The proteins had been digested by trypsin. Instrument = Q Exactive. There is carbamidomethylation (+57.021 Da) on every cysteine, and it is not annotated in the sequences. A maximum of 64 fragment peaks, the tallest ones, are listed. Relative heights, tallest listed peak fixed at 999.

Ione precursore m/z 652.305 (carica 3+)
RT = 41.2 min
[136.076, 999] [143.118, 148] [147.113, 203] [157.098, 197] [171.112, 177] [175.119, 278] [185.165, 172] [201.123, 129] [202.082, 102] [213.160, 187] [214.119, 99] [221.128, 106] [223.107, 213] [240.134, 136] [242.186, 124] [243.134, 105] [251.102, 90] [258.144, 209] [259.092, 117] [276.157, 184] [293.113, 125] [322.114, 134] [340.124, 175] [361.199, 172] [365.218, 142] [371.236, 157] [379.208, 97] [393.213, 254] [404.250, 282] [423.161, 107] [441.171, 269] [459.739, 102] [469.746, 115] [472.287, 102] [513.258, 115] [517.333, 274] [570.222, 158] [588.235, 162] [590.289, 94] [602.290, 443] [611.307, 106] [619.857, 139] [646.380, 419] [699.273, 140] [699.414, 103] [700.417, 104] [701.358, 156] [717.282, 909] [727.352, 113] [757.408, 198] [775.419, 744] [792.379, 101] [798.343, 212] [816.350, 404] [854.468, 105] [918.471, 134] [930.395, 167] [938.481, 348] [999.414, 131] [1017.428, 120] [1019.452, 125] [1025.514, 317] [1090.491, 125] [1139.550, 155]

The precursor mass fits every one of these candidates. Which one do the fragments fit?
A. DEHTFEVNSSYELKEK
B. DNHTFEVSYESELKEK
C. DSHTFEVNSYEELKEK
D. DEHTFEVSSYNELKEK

C

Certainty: 99%
Marked peaks: y1 = 147.113 | y2 = 276.157 | y3 = 404.250 | y4 = 517.333 | y5 = 646.380 | y6 = 775.419 | y7 = 938.481 | y7++ = 469.746 | y8 = 1025.514 | y8++ = 513.258 | y9 = 1139.550 | b3 = 340.124 | b4 = 441.171 | b5 = 588.235 | b6 = 717.282 | b7 = 816.350 | b8 = 930.395 | b9 = 1017.428 | y2-H2O = 258.144 | y6-H2O = 757.408 | y6-H2O++ = 379.208 | y10-NH3++ = 611.307 | b3-H2O = 322.114 | b4-H2O = 423.161 | b6-H2O = 699.273 | b7-H2O = 798.343 | b9-H2O = 999.414 | internal NS = 202.082 | internal VN = 214.119 | internal SY-CO = 223.107 | internal LK = 242.186 | internal EL = 243.134 | internal SY = 251.102 | internal EE = 259.092 | internal YE = 293.113 | immonium Y = 136.076